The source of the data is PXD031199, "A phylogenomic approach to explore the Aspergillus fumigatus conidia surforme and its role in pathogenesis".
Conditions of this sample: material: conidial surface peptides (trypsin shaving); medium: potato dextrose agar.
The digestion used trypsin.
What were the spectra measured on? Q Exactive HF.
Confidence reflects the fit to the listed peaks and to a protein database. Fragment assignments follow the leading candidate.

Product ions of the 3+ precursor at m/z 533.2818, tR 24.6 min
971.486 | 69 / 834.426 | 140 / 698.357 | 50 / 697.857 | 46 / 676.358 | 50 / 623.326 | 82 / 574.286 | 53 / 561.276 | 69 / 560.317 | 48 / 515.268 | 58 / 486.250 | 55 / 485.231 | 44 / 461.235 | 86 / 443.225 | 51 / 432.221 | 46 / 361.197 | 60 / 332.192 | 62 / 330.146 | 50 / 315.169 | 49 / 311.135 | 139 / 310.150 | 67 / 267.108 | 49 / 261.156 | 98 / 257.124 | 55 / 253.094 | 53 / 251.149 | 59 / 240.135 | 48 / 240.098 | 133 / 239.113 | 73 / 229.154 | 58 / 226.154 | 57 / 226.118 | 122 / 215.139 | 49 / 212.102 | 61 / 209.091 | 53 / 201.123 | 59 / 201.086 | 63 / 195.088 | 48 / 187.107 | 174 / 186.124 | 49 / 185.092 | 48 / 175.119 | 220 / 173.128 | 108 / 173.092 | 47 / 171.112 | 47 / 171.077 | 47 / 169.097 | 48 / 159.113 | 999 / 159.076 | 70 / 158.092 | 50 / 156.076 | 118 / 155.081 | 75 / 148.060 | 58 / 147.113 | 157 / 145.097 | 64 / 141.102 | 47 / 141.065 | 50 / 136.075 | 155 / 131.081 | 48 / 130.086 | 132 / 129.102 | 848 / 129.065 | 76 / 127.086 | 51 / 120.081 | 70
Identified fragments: 147.113 y1, 261.156 y2, 131.081 y2^2+, 332.192 y3, 461.235 y4, 676.358 y6, 834.426 y8, 971.486 y9, 486.250 y9^2+, 187.107 b2, 315.169 b3, 443.225 b4, 129.102 y1-H2O, 130.086 y1-NH3, 697.857 y13-NH3^2+, 169.097 b2-H2O, 159.113 a2, 698.357 y13-NH3^2+ isotope
Peptide: SVQQALHGTSKEANK, 99%
PTMs: none
Chemical formula: C66H112N22O24
Calculated mass: 1596.8220 Da
Precursor error: +1.0 ppm
Intensity explained: 50%
Measured neutral mass: 1596.824 Da
Termini: one end was not made by the enzyme
Stretches of unproven order: S1-V2, A5-L6, G8-T9, S10-K11